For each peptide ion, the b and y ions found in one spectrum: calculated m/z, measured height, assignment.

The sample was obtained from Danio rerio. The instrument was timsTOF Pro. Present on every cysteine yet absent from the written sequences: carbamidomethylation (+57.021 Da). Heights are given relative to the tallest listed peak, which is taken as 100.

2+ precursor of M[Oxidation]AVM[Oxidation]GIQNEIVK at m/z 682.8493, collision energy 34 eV
246.1812 38 y2
318.1482 100 b3
359.2653 51 y3
465.1836 53 b4
488.3079 47 y4
522.2051 27 b5
602.3508 52 y5
635.2891 19 b6
730.4094 9 y6
763.3477 23 b7
843.4935 25 y7
900.5149 18 y8
1006.4332 21 b9
1047.5503 52 y9
1146.6188 25 y10

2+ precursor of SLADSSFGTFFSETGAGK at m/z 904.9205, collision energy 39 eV
201.1234 29 b2
204.1343 14 y2
272.1605 20 b3
275.1714 14 y3
332.1928 91 y4
387.1874 58 b4
433.2405 59 y5
474.2195 52 b5
561.2515 78 b6
562.2831 100 y6
649.3151 74 y7
708.3199 34 b7
765.3414 46 b8
796.3835 95 y8
866.3890 25 b9
943.4520 36 y9
1013.4575 18 b10
1044.4996 31 y10
1101.5211 94 y11
1160.5259 29 b11
1247.5579 5 b12
1248.5895 39 y12
1335.6216 43 y13
1422.6536 5 y14
1537.6805 11 y15

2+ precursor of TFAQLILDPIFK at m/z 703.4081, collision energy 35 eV
249.1234 100 b2
294.1812 71 y2
320.1605 71 b3
407.2653 21 y3
448.2191 59 b4
504.3181 89 y4
561.3031 58 b5
619.3450 22 y5
674.3872 27 b6
732.4291 57 y6
787.4713 27 b7
845.5131 27 y7
902.4982 14 b8
958.5972 49 y8
1086.6558 8 y9
1112.6350 7 b10
1157.6929 13 y10